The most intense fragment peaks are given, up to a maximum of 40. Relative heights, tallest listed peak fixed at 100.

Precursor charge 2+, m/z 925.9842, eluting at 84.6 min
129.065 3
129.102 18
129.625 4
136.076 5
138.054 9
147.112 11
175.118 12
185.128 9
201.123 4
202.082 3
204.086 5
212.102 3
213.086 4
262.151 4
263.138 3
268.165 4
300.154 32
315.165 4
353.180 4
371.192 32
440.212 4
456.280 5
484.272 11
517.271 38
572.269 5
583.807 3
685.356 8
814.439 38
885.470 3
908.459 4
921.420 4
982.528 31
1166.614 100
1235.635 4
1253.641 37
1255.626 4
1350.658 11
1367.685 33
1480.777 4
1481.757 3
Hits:
#1 ADIALNSPSPAPSLPSASR	secure
Mass error: +0.2 ppm; Matched intensity: 82%; Cleavages seen: 11 of 18; Observed mass: 1849.954 Da
Identified fragments: 175.118 y1, 185.128 int(IA), 201.123 int(SL), 202.082 int(NS), 262.151 y2, 300.154 b3, 315.165 int(LNS), 353.180 b4-H2O, 371.192 b4, 456.280 a5, 484.272 b5, 517.271 y5, 583.807 y12++, 685.356 b7, 814.439 y8, 885.470 y9, 982.528 y10, 1166.614 y12, 1235.635 y13-H2O, 1253.641 y13, 1350.658 y14-NH3, 1367.685 y14, 1480.777 y15

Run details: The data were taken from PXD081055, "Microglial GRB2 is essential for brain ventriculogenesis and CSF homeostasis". Derived from Mus musculus. Whole brain lysed in RIPA, reduced, alkylated, chloroform/methanol precipitated, LysC/trypsin digested, C18 desalted; nanoLC (nanoACQUITY C18, 180 min gradient) on Q Exactive Plus, data-dependent top-20 HCD, label-free quantification. The sample: material: whole brain; genotype: wild type (Grb2 fl/fl control). The proteins had been digested by trypsin. Setup: Q Exactive Plus, HCD.